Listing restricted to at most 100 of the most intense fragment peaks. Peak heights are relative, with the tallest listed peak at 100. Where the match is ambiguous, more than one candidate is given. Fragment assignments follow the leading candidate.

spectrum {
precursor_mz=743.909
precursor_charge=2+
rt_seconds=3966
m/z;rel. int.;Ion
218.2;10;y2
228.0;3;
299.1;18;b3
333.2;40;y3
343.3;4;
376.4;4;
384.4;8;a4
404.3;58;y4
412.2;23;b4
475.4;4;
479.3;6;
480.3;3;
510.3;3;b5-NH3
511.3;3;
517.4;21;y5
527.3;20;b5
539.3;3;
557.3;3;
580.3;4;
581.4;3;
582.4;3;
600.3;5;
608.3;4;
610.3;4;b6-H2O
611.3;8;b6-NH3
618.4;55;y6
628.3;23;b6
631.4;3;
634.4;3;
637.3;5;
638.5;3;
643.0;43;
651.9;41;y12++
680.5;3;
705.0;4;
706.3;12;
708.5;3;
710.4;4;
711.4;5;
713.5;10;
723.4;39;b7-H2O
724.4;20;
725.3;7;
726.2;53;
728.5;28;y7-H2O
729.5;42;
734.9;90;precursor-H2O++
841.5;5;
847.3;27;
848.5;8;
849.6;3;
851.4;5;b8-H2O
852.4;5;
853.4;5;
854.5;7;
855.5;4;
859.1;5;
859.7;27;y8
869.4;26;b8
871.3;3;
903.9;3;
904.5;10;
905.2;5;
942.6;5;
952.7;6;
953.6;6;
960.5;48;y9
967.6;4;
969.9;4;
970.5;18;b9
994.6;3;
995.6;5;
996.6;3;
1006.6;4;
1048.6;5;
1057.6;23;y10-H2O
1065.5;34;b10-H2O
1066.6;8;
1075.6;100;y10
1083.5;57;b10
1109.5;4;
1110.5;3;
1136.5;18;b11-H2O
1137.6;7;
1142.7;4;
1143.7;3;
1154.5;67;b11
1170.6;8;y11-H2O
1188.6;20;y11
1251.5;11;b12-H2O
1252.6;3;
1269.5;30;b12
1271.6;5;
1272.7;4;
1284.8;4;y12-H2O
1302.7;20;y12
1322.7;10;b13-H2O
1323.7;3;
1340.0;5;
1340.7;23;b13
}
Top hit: AINLDTIQTLADAK
Estimated confidence: 99%
Modified residues: none | Elemental formula: C64H111N17O23 | Calculated monoisotopic mass: 1485.8039 Da | Matched intensity: 70% | Cleavages seen: 11 of 13 | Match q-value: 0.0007 | From protein: Large ribosomal subunit protein uL15 (rplO, Q8A495) | Position in protein: 76-89 | Taxon: Bacteroides thetaiotaomicron | Order not fixed by the main ion series: A1-I2, I7-Q8

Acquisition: Organism: Bacteroides thetaiotaomicron. Bacteroides thetaiotaomicron strain 3731 was grown on seaweed-derived carrageenan or galactose as the sole carbon source, in triplicate. Soluble, secreted and membrane proteomes were enriched and analysed by LC-MS/MS to find proteins used in seaweed polysaccharide degradation. Experimental condition: strain: 3731. The protein sample was treated with trypsin for digestion. Precursors were fragmented using CID; instrument: LTQ Orbitrap Classic. Fragment tolerance: 0.5 m/z.